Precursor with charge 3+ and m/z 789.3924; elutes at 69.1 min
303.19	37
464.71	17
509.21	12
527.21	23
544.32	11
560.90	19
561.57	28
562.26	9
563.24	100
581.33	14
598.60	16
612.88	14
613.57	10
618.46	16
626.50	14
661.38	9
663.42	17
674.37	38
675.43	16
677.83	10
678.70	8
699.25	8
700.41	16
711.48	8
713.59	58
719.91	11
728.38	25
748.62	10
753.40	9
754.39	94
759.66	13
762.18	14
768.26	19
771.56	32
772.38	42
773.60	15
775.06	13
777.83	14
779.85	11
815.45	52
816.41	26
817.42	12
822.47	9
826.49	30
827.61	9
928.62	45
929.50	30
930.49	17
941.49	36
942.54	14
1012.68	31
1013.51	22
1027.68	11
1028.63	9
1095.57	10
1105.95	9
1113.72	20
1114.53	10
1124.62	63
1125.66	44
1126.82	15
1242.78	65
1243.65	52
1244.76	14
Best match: RLETYYN(deam)ATEPVISFYDKR [0.98]
Mods: deamidation on N7
Calculated monoisotopic mass: 2365.1590 Da
Precursor mass error: -1.5 ppm
Matched intensity: 59%
Bonds covered: 13 of 18
Protein match: Adenylate kinase isoenzyme 1 (Ak1, Q9R0Y5)
Species: Mus musculus
Peak assignments:
303.19	37 [y2+]
464.71	17 [?]
509.21	12 [?]
527.21	23 [?]
544.32	11 [?]
560.90	19 [?]
561.57	28 [?]
562.26	9 [?]
563.24	100 [y9++]
581.33	14 [y4+]
598.60	16 [?]
612.88	14 [b10-H2O++]
613.57	10 [?]
618.46	16 [?]
626.50	14 [?]
661.38	9 [b11-H2O++]
663.42	17 [b5+]
674.37	38 [?]
675.43	16 [?]
677.83	10 [y11++]
678.70	8 [?]
699.25	8 [?]
700.41	16 [?]
711.48	8 [?]
713.59	58 [y12++]
719.91	11 [b12++]
728.38	25 [y5+]
748.62	10 [?]
753.40	9 [?]
754.39	94 [?]
759.66	13 [?]
762.18	14 [?]
768.26	19 [?]
771.56	32 [?]
772.38	42 [?]
773.60	15 [?]
775.06	13 [?]
777.83	14 [?]
779.85	11 [?]
815.45	52 [y6+]
816.41	26 [y6+ isotope]
817.42	12 [?]
822.47	9 [?]
826.49	30 [b6+]
827.61	9 [b6+ isotope]
928.62	45 [y7+]
929.50	30 [y7+ isotope]
930.49	17 [?]
941.49	36 [b7+]
942.54	14 [b7+ isotope]
1012.68	31 [b8+]
1013.51	22 [b8+ isotope]
1027.68	11 [y8+]
1028.63	9 [y8+ isotope]
1095.57	10 [b9-H2O+]
1105.95	9 [y18++]
1113.72	20 [b9+]
1114.53	10 [b9+ isotope]
1124.62	63 [y9+]
1125.66	44 [y9+ isotope]
1126.82	15 [?]
1242.78	65 [b10+]
1243.65	52 [b10+ isotope]
1244.76	14 [?]

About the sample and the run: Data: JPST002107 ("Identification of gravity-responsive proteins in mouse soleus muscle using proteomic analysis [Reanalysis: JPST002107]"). Source organism: Mus musculus. Proteins were cut into peptides with trypsin. Acquired on LTQ Orbitrap Elite with CID. Low-resolution MS/MS; allow 0.5 m/z on fragment masses.